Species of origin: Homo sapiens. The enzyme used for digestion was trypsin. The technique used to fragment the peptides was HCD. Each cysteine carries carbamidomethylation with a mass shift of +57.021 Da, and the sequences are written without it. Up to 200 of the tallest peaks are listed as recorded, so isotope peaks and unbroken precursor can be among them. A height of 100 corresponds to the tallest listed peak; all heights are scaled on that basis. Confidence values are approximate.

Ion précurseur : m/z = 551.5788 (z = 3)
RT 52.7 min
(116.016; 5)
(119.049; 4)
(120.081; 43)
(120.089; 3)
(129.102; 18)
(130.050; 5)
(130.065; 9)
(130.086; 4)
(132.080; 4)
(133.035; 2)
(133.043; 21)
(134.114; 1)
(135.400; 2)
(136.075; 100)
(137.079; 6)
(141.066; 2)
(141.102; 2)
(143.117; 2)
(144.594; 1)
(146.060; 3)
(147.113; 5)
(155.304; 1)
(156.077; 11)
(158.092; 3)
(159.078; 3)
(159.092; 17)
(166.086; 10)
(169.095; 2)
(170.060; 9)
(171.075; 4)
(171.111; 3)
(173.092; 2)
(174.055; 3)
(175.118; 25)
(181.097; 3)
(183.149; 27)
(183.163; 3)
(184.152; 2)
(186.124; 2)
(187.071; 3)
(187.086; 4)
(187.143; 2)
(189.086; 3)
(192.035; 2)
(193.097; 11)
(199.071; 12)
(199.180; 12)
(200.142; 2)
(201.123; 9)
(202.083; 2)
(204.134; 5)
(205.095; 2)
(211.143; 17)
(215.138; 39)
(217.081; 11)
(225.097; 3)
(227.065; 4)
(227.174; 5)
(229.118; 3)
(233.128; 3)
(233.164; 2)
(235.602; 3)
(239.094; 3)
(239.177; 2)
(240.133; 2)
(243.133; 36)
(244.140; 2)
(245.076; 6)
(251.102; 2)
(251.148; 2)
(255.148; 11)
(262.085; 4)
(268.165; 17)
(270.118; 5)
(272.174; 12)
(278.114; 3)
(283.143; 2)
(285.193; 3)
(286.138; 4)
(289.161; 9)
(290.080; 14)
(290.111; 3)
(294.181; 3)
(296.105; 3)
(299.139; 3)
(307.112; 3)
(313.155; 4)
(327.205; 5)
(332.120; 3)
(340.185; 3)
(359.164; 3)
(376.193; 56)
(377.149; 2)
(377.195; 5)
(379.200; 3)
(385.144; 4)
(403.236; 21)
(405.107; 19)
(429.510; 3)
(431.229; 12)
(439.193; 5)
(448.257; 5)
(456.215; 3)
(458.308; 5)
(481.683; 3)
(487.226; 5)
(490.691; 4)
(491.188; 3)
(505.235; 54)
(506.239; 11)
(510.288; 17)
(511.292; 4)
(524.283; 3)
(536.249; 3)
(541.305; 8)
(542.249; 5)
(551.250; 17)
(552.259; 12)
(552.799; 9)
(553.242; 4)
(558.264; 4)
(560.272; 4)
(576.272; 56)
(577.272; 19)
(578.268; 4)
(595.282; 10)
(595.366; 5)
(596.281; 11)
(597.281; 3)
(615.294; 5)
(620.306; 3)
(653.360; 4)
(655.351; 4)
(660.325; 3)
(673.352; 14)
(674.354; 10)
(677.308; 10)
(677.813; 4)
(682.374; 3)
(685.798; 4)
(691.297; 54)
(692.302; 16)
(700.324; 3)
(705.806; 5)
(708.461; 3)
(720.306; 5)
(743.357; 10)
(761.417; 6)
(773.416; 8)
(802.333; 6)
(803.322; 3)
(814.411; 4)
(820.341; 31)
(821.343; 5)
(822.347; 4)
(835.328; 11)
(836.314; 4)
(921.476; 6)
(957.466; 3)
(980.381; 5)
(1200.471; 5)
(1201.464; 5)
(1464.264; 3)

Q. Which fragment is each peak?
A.
175.118 → y1 +R
289.161 → y2 +N
376.193 → y3 +S
505.235 → y4 +E
576.272 → y5 +A
691.297 → y6 +D
820.341 → y7 +E
980.381 → y8 +C
490.691 → y8^2+
1200.471 → y10 +GY
705.806 → y12^2+ +PL
243.133 → b2 +IE
340.185 → b3 +P
510.288 → b5 +LG
673.352 → b6 +Y
158.092 → y1-NH3
359.164 → y3-NH3
487.226 → y4-H2O
558.264 → y5-H2O
802.333 → y7-H2O
803.322 → y7-NH3
481.683 → y8-H2O^2+
655.351 → b6-H2O
215.138 → a2
143.117 → int LG-CO
171.111 → int LG
183.149 → int PL-CO
187.071 → int DA
189.086 → int ES-CO
199.071 → int ES-H2O
202.083 → int SN
211.143 → int PL
217.081 → int ES
227.065 → int ED-H2O
245.076 → int ED
262.085 → int CE-CO
268.165 → int PLG
290.080 → int CE
405.107 → int CED
431.229 → int PLGY
133.043 → C(cam) immonium
136.075 → Y immonium
137.079 → Y immonium isotope
184.152 → int PL-CO isotope
377.195 → y3 isotope
491.188 → y8^2+ isotope
506.239 → y4 isotope
511.292 → b5 isotope
577.272 → y5 isotope
674.354 → b6 isotope
692.302 → y6 isotope
821.343 → y7 isotope
822.347 → y7 2nd isotope

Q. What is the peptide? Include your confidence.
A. IEPLGYCEDAESNR
Match confidence: 99%